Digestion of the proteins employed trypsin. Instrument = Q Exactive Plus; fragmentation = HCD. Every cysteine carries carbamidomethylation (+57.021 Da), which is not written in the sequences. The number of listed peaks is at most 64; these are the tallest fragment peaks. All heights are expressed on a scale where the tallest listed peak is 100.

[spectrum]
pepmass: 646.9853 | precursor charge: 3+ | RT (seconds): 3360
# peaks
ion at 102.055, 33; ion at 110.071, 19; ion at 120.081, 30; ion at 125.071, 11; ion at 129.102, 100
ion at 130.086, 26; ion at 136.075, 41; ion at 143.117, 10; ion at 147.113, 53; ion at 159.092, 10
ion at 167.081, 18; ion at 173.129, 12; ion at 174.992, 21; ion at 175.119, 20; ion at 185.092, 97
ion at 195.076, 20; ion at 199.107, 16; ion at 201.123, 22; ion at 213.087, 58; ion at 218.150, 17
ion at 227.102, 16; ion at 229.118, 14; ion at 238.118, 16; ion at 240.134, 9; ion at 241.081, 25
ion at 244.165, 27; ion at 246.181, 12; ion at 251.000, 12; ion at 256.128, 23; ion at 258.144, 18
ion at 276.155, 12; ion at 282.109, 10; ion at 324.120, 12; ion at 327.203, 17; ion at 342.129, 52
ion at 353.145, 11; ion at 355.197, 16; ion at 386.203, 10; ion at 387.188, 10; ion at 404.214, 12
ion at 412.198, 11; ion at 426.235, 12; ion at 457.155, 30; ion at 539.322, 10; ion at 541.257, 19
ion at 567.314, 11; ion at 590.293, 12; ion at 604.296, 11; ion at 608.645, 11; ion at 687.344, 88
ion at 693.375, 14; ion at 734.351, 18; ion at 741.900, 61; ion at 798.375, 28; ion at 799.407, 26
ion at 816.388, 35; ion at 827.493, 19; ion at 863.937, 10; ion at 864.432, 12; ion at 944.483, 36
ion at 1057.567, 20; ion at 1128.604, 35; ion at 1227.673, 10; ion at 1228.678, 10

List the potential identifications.
1) DPEDPSAVALKEPWQEK (prob. 0.99)

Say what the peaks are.
147.113 is y1+; 276.155 is y2+; 404.214 is y3+; 590.293 is y4+; 687.344 is y5+; 816.388 is y6+; 944.483 is y7+; 1057.567 is y8+; 1128.604 is y9+; 1227.673 is y10+; 693.375 is y12++; 741.900 is y13++; 799.407 is y14++; 863.937 is y15++; 608.645 is y16+++; 213.087 is b2+; 342.129 is b3+; 457.155 is b4+; 129.102 is y1-H2O+; 130.086 is y1-NH3+; 258.144 is y2-H2O+; 386.203 is y3-H2O+; 387.188 is y3-NH3+; 798.375 is y6-H2O+; 195.076 is b2-H2O+; 324.120 is b3-H2O+; 185.092 is a2+; 199.107 is int PE-CO; 227.102 is int PE; 238.118 is int PSA-H2O; 256.128 is int PSA; 355.197 is int KEP; 412.198 is int PWQ; 426.235 is int PSAVA; 539.322 is int PSAVAL; 102.055 is imm(E); 159.092 is imm(W); 864.432 is y15++ iso1; 1228.678 is y10+ iso1